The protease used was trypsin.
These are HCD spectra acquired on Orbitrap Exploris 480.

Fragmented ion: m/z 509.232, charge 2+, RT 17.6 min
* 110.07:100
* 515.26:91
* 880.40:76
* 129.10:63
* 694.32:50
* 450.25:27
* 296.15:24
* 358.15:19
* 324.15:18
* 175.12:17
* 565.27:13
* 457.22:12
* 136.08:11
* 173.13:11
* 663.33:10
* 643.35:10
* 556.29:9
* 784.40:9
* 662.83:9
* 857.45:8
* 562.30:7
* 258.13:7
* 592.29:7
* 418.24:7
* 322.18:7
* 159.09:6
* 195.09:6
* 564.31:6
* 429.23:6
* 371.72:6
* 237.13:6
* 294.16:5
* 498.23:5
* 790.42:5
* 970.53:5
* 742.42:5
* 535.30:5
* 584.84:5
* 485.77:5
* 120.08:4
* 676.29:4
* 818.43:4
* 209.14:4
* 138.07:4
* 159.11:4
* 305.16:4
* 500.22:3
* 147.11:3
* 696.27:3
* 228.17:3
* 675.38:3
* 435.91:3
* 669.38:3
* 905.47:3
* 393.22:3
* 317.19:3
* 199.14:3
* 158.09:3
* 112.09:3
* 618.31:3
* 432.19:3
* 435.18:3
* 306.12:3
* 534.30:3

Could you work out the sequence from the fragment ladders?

Taking the precursor at m/z 509.232 with its charge of 2+, we get a neutral mass of 1016.449 Da.

y series, C-terminal residue first, counted from water plus a proton (19.018):
y1 175.12: +156.10 = R
y3 393.22: +218.10 = a gap that could be A + F
y4 450.25: +57.03 = G
y5 565.27: +115.02 = D
y6 694.32: +129.05 = E
y7 880.40: +186.08 = W
Last y ion to whole peptide (MH+): 137.06 = H

b series, read from the N-terminus, starting from a proton (1.007):
b2 324.15: +323.14 = a gap that could be H + W
b? 696.27: +372.12 = a gap, not read here
MH+ - H2O - last b ion: 303.18 = a gap that could be F + R

Between the cleavages of b 696.27 and y 393.22, by the precursor mass: 71.03 = A
Between the cleavages of b 696.27 and y 175.12, by the precursor mass: 147.07 = F

Spectrum assigned to HWEDGAFR (calc. 1016.446 Da).

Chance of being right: 99%
Fragment assignments: 110.07 -> immonium H | 112.09 -> immonium R-17 | 120.08 -> immonium F | 158.09 -> y(1)-17 | 159.09 -> immonium W | 175.12 -> y(1) | 296.15 -> a(2) | 305.16 -> y(2)-17 | 324.15 -> b(2) | 393.22 -> y(3) | 432.19 -> y(7)-17^2 | 435.18 -> b(3)-18 | 450.25 -> y(4) | 500.22 -> prec-18^2 | 565.27 -> y(5) | 694.32 -> y(6) | 696.27 -> b(6) | 880.40 -> y(7)